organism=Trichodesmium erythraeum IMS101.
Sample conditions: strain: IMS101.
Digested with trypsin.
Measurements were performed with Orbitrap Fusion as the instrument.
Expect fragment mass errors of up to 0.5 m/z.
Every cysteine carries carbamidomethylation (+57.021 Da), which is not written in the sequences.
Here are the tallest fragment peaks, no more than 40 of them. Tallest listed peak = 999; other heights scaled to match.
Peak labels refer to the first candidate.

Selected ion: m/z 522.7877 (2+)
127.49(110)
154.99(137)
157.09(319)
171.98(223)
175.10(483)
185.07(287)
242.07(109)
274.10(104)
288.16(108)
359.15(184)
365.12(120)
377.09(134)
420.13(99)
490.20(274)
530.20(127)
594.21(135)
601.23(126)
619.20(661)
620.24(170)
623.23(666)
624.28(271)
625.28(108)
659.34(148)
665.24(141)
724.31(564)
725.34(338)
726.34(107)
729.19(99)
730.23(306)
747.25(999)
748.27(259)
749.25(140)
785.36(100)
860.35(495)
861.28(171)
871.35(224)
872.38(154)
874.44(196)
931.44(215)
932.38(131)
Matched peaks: 175.10 y(1); 377.09 y(3); 490.20 y(4); 619.20 y(5); 747.25 y(6); 860.35 y(7); 931.44 y(8); 185.07 b(2); 359.15 y(3)-H2O; 601.23 y(5)-H2O; 157.09 a(2); 620.24 y(5) 13C; 748.27 y(6) 13C; 861.28 y(7) 13C; 932.38 y(8) 13C
ID: LAIQELSDR - 99%
Modified residues: none; Theoretical neutral mass: 1043.5611 Da; Bond coverage: 7 of 8; Protein: Heat shock protein DnaJ-like (Tery_0757, Q117Y9); Position in protein: 122-130; Observed mass: 1043.561 Da; Residues whose order the peaks leave open: S7-D8